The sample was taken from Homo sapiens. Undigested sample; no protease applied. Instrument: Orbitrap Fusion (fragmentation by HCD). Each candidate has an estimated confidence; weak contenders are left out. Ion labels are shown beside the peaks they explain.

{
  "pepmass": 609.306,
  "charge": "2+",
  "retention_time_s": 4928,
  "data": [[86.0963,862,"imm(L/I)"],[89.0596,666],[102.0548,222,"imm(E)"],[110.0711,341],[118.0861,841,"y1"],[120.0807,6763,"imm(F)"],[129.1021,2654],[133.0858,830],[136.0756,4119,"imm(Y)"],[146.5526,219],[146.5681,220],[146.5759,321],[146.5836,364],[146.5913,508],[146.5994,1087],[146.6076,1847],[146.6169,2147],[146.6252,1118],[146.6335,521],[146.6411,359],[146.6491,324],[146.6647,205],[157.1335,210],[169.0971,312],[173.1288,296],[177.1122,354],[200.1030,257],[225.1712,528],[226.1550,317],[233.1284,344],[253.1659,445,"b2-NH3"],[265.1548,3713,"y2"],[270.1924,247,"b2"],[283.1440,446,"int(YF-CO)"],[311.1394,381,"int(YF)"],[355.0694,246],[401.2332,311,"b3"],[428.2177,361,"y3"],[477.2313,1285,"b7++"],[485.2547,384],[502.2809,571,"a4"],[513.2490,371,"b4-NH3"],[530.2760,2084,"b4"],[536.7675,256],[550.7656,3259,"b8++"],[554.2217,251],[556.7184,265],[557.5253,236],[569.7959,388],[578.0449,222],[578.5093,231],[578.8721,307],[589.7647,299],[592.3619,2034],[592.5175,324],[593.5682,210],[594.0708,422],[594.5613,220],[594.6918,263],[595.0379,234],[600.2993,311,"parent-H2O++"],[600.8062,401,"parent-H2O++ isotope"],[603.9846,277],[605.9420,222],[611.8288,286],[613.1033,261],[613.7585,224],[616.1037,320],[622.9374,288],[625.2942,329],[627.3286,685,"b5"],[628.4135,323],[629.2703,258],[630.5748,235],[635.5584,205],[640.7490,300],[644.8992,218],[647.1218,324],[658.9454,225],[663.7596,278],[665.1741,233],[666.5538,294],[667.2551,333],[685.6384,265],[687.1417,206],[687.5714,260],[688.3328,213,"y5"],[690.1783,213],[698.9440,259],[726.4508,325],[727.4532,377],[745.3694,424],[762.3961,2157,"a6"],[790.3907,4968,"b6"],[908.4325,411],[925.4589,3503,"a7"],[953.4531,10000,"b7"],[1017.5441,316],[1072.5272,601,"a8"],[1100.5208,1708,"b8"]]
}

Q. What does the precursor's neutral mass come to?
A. 1216.597 Da, i.e. (m/z − 1.00728) × 2.

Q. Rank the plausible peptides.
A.
1. RLMEPYYFV (confidence 99%)

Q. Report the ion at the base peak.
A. m/z 953.4531 = b7; the first 7 residues (RLMEPYY), charge 1+.

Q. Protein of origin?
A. 116 kDa U5 small nuclear ribonucleoprotein component (EFTUD2, Q15029), residues 826 to 834.

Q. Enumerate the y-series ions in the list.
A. y1, y2, y3 and y5.